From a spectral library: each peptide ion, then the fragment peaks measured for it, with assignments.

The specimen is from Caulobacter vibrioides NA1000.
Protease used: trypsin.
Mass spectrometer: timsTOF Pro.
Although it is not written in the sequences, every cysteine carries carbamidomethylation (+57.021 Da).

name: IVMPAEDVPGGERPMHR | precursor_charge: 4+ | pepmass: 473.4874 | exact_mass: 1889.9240
        mz          I assignment
================================
   316.111         18 internal AED
   343.056         22
   344.200         28         b3
   346.173         94      y9 3+
   356.165         31
   369.677         20
   372.196         21
   374.666         18
   400.652         27
   404.710         20
   413.163        374 internal PAED
   415.183         35 internal AEDV
   436.451         17
   455.214         20
   468.204         20
   469.267         20
   471.217         19
   471.739         23
   480.242         17
   484.239         43     y13 3+
   488.739        114
   496.764         24
   497.110         19
   497.239         31
   502.236         21
   509.752         59  y9-H2O 2+
   510.245        105  y9-NH3 2+
   512.218         30
   516.581         17     y14 3+
   518.815         18
   523.243         20     y4-NH3
   526.263         24
   540.270         63         y4
   544.202        152
   562.312         24
   567.751         18
   568.293        192     y10 2+
   569.804         34
   573.781         23
   595.799         18
   600.366         26
   615.277         28
   616.787         22
   625.306         85
   641.334         40         b6
   643.272         38
   690.329         28     y12 2+
   691.323         33
   692.244         17
   756.355         93         b7
   765.343         53
   766.369         20
   774.874         23
   808.398         17     y6-NH3
   834.395         34
   862.393         48
   879.408         44
   880.425         34 y16-H2O 2+
   882.432        107         y7
   923.429         18
   923.452         28
   939.458        373         y8
  1036.508        999         y9
  1449.682        164
END
Probability correct: 99%